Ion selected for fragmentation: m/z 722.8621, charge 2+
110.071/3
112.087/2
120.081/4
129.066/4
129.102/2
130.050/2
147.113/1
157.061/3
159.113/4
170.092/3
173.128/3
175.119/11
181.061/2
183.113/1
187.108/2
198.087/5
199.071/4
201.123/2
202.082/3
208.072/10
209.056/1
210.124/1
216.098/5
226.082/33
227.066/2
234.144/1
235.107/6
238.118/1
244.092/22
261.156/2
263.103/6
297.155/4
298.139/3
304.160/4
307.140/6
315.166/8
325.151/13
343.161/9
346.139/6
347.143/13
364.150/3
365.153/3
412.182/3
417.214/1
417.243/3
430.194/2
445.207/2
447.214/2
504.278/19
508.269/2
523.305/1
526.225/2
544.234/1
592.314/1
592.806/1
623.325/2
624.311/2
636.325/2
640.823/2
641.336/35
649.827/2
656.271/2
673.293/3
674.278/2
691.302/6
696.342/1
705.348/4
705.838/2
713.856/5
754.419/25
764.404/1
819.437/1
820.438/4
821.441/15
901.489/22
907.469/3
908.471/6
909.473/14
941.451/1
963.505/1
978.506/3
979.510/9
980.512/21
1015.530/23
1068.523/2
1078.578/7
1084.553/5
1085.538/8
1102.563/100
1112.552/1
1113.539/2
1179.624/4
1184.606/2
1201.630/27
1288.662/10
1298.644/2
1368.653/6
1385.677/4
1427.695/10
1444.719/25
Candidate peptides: {"[+42.0106]-NSVSNFLHSLER": "fairly high"}
PTMs: acetylation on the N-terminus; Chemical formula: C62H97N19O21; Error: -0.7 ppm; Share of listed intensity explained: 68%; Cleavages seen: 11 of 11; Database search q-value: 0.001; Protein: Acetyl-CoA carboxylase 1 (ACACA, Q13085); Position in protein: 646-657; Order not fixed by the main ion series: none
Assignments: imm(H) 110.07, imm(R-17) 112.09, imm(F) 120.08, a1 129.07, b1 157.06, int(SV-28) 159.11, int(SL-28) 173.13, y1 175.12, int(SL-18) 183.11, int(SV) 187.11, int(SL) 201.12, int(SN) 202.08, a2 216.10, b2-18 226.08, b2-17 227.07, b2 244.09, y2 304.16, a3 315.17, b3-18 325.15, b3 343.16, b4-18 412.18, y3 417.24, b4 430.19, y4 504.28, y8(2+) 508.27, b5-18 526.23, b5 544.23, y10-18(2+) 592.31, y10-17(2+) 592.81, y5-18 623.33, y5-17 624.31, y11-17(2+) 636.33, y5 641.34, b6-18 673.29, b6-17 674.28, b6 691.30, precursor-18(2+) 713.86, y6 754.42, y7 901.49, b8 941.45, y8 1015.53, y9-18 1084.55, y9-17 1085.54, y9 1102.56, y10-17 1184.61, y10 1201.63, y11 1288.66, precursor 1444.72

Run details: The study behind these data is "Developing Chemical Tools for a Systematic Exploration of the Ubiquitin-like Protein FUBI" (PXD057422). The sample was obtained from Homo sapiens. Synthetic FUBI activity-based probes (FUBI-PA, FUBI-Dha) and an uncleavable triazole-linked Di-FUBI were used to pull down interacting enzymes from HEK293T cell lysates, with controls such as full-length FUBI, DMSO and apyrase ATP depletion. Conditions of this sample: strain: HEK293T; material: cell lysate pulldown; extract: neutravidin affinity pulldown. The protease here was trypsin. Spectra from Orbitrap Exploris 480. The peak lists were processed by MaxQuant, which moves fragments of known charge to their 1+ m/z.